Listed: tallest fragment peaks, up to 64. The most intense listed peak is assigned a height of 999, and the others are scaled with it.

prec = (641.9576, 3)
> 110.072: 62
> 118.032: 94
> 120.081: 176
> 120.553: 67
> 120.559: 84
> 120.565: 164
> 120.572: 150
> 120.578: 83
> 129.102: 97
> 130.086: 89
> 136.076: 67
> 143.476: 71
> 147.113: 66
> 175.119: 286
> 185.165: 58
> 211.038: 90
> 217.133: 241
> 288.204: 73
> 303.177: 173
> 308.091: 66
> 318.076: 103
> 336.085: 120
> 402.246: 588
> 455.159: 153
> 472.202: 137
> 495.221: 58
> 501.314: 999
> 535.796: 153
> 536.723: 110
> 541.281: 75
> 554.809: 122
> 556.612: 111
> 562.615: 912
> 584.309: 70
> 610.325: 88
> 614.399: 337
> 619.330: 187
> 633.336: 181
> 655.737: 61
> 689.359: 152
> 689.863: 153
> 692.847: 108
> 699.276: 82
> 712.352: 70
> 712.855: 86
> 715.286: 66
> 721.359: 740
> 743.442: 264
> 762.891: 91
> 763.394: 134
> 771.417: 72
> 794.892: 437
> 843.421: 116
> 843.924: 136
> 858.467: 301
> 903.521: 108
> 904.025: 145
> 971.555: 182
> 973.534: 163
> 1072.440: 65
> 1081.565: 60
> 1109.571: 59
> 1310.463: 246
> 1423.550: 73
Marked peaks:
  175.119 y1 +R
  303.177 y2 +Q
  402.246 y3 +V
  501.314 y4 +V
  614.399 y5 +I
  743.442 y6 +E
  858.467 y7 +D
  971.555 y8 +L
  554.809 y9²⁺ +H
  619.330 y10²⁺ +E
  692.847 y11²⁺ +M[+15.9949]
  721.359 y12²⁺ +G
  794.892 y13²⁺ +F
  843.421 y14²⁺ +P
  562.615 y14³⁺
  336.085 b3 +C[+47.9847]SP
  1310.463 b11
  655.737 b11²⁺
  1423.550 b12 +I
  610.325 y10-H2O²⁺
  689.359 y12-CH4SO²⁺
  712.352 y12-H2O²⁺
  762.891 y13-CH4SO²⁺
  318.076 b3-H2O
  211.038 a2
  308.091 a3
  495.221 EHLD internal
  715.286 PFGM[+15.9949]EH internal
  110.072 immonium H
  120.081 immonium F
  689.863 y12-CH4SO²⁺ iso1
  712.855 y12-H2O²⁺ iso1
  763.394 y13-CH4SO²⁺ iso1
  843.924 y14²⁺ iso1
First choice: C[+47.9847]SPFGM[+15.9949]EHLDEIVVQR
Certainty: 0.85
Could also be: none
Mods: trioxidation on C1 and oxidation on M6; Molecular formula: C80H126N22O29S2; Calculated monoisotopic mass: 1922.8502 Da; Precursor error: +0.4 ppm; Protein match: Mitotic chromosome and X-chromosome-associated protein mix-1 (mix-1, Q09591); Residues: 86-101; Measured neutral mass: 1922.851 Da

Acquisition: Sample species: Caenorhabditis elegans. Experimental condition: treatment: BS3 cross-linking; dose: 0.5 mM BS3; extract: in-gel trypsin digest of cross-linked bands. For digestion, trypsin was used. MS/MS acquired on Orbitrap Ascend.